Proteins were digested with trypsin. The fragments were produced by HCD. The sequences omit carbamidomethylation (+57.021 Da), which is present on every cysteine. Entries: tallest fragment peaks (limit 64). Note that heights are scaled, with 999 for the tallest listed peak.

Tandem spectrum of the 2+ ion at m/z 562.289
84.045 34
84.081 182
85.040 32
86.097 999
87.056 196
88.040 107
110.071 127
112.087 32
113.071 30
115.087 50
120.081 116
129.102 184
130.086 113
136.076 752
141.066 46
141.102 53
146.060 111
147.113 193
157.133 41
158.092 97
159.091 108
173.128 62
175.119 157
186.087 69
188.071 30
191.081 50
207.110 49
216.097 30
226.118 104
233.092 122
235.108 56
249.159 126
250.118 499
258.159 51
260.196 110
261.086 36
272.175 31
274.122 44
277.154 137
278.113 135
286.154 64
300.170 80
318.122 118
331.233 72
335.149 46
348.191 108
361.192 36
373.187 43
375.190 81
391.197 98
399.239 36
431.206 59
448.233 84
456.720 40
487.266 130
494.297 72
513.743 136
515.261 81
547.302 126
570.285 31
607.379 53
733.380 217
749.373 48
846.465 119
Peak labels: 175.119 (y1), 335.149 (y2), 448.233 (y3), 547.302 (y4), 733.380 (y5), 846.465 (y6), 278.113 (b2), 391.197 (b3), 158.092 (y1-NH3), 318.122 (y2-NH3), 431.206 (y3-NH3), 261.086 (b2-NH3), 373.187 (b3-H2O), 87.056 (a1), 250.118 (a2), 249.159 (internal YL-CO), 258.159 (internal WV-CO), 272.175 (internal LW-CO), 274.122 (internal LC), 277.154 (internal YL), 286.154 (internal WV), 300.170 (internal LW), 399.239 (internal LWV), 86.097 (imm. L/I), 112.087 (imm. R-NH3), 136.076 (imm. Y), 159.091 (imm. W)
Best candidate: NYLWVLCR - 0.99
Modified residues: only the fixed ones; Calculated mass: 1122.5644 Da; Matched intensity: 60%; Bonds covered: 6 of 7; Measured neutral mass: 1122.563 Da; Stretches of unproven order: N1-Y2